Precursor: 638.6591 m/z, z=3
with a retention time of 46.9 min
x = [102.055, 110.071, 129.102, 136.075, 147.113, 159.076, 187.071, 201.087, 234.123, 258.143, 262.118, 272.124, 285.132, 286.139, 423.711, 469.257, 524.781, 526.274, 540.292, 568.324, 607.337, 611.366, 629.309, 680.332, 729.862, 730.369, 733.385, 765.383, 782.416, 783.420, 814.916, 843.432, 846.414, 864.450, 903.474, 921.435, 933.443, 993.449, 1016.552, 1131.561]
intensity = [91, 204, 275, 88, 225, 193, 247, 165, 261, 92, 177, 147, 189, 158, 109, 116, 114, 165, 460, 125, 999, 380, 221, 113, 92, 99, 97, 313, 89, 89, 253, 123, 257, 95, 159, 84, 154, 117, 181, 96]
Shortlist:
* GEVVAVGHGTKDEEM[+15.9949]VLK 90%
PTMs: oxidation on M15
Error: -0.5 ppm
Matched intensity: 33%
Bond coverage: 6 of 17
Order not shown by the fragments: G1-E2, G7-L17
Labelled peaks: 102.055 (E immonium), 110.071 (H immonium), 129.102 (y1-H2O), 147.113 (y1), 159.076 (a2), 187.071 (b2), 258.143 (a3), 286.139 (b3), 680.332 (y12++), 729.862 (y13++), 730.369 (y13++ isotope), 733.385 (y14-CH4SO++), 765.383 (y14++), 814.916 (y15++), 864.450 (y16++)

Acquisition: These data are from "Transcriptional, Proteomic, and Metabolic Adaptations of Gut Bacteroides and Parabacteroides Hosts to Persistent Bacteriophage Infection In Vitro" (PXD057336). The digestion used trypsin. Measured on Orbitrap Exploris 480 (HCD).